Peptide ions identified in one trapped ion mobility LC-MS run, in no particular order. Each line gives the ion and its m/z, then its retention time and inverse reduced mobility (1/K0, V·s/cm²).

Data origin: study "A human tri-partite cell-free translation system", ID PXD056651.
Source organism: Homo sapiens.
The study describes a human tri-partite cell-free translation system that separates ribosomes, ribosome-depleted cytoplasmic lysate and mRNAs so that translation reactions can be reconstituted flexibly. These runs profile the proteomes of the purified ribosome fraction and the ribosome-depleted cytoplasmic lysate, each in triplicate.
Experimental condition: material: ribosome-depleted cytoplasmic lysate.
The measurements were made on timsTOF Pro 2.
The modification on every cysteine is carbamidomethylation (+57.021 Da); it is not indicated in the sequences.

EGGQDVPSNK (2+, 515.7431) RT 9.7 min; 1/K0 = 0.809
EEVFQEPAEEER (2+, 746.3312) RT 40.3 min; 1/K0 = 0.968
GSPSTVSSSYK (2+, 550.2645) RT 15.7 min; 1/K0 = 0.839
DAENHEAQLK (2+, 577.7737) RT 10.8 min; 1/K0 = 0.879
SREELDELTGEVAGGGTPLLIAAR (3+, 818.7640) RT 89.6 min; 1/K0 = 0.932
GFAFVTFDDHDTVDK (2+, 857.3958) RT 74.5 min; 1/K0 = 1.104
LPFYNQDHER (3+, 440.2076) RT 36.7 min; 1/K0 = 0.751
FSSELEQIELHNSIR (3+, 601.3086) RT 65.5 min; 1/K0 = 0.861
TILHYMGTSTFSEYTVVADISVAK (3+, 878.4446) RT 95.0 min; 1/K0 = 1.091
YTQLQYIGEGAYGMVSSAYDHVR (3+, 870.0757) RT 91.6 min; 1/K0 = 1.095
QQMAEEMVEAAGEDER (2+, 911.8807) RT 55.0 min; 1/K0 = 1.066
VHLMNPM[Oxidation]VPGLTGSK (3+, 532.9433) RT 61.6 min; 1/K0 = 0.759
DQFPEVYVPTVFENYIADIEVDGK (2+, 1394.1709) RT 105.4 min; 1/K0 = 1.366
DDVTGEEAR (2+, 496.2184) RT 12.3 min; 1/K0 = 0.804
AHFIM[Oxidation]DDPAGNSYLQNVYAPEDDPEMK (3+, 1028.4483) RT 74.5 min; 1/K0 = 1.029
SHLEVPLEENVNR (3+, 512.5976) RT 49.7 min; 1/K0 = 0.795
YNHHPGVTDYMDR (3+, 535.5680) RT 26.5 min; 1/K0 = 0.767
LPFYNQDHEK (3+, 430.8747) RT 35.4 min; 1/K0 = 0.722
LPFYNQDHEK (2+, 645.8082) RT 35.6 min; 1/K0 = 0.973
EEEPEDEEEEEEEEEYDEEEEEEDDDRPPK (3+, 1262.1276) RT 44.0 min; 1/K0 = 1.071
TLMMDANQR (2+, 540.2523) RT 32.3 min; 1/K0 = 0.854
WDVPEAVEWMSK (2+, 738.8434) RT 94.0 min; 1/K0 = 0.981
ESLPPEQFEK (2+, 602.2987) RT 44.8 min; 1/K0 = 0.883
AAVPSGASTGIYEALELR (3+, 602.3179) RT 85.5 min; 1/K0 = 0.884
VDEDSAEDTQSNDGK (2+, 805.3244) RT 10.8 min; 1/K0 = 0.998
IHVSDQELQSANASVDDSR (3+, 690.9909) RT 43.1 min; 1/K0 = 0.864
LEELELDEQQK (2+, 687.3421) RT 48.4 min; 1/K0 = 0.961
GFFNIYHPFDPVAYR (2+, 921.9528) RT 92.3 min; 1/K0 = 1.140
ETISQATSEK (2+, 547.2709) RT 15.9 min; 1/K0 = 0.842
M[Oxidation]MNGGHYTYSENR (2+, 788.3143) RT 19.0 min; 1/K0 = 0.985
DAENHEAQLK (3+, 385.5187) RT 10.8 min; 1/K0 = 0.701
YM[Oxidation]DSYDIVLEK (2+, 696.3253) RT 61.4 min; 1/K0 = 0.969
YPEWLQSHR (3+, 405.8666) RT 43.7 min; 1/K0 = 0.714
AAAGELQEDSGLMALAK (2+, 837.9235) RT 73.4 min; 1/K0 = 1.068
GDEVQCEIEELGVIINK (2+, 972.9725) RT 102.0 min; 1/K0 = 1.143
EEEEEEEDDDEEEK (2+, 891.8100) RT 11.1 min; 1/K0 = 1.016
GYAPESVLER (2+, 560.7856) RT 49.1 min; 1/K0 = 0.875